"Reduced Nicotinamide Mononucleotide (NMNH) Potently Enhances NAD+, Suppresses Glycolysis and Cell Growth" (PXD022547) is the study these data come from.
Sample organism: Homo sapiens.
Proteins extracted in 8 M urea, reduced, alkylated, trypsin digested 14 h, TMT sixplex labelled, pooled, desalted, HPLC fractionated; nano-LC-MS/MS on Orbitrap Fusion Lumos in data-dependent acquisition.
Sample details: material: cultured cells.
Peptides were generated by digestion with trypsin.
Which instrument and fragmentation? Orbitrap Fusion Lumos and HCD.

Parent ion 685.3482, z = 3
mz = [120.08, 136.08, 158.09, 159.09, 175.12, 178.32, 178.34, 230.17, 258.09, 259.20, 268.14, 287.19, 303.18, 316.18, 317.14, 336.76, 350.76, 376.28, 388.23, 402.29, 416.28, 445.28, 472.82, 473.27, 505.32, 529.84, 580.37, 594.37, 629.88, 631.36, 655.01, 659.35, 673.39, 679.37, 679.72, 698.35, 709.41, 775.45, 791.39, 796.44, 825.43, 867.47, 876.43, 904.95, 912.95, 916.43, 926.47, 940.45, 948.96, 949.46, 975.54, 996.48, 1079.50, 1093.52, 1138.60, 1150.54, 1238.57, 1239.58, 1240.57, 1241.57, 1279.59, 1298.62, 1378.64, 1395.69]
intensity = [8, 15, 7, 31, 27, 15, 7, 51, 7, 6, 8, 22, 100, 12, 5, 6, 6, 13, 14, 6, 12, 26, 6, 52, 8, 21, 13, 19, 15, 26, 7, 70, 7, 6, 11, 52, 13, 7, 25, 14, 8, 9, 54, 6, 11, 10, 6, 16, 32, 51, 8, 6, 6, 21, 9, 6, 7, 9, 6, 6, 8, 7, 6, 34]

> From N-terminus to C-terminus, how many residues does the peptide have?
A total of 13 residues.

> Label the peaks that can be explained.
175.12 -> y(1)+ | 303.18 -> y(3)+ | 775.45 -> y(5)+ | 388.23 -> y(5)++ | 975.54 -> y(7)+ | 1138.60 -> y(8)+ | 1298.62 -> y(9)+ | 1395.69 -> y(10)+ | 698.35 -> y(10)++ | 791.39 -> y(11)++ | 287.19 -> b(1)+ | 473.27 -> b(2)+ | 659.35 -> b(3)+ | 916.43 -> b(5)+ | 1079.50 -> b(6)+ | 1150.54 -> b(7)+ | 1279.59 -> b(8)+ | 876.43 -> b(10)++ | 904.95 -> b(11)++ | 940.45 -> b(12)++ | 158.09 -> y(1)-NH3+ | 259.20 -> a(1)+ | 445.28 -> a(2)+ | 631.36 -> a(3)+ | 258.09 -> PC(+57.02) internal | 136.08 -> immonium Y | 159.09 -> immonium W | 230.17 -> whole tag

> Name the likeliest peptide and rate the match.
1. (+229.16)-GWWPC(+57.02)YAEK(+229.16)DGAR: 99%

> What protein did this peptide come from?
Myoferlin (MYOF, Q9NZM1), residues 1948 to 1960.

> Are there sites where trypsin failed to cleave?
The number of missed sites is 1: after K9.

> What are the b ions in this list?
b1, b2, b3, b5, b6, b7, b8, b10, b11 and b12.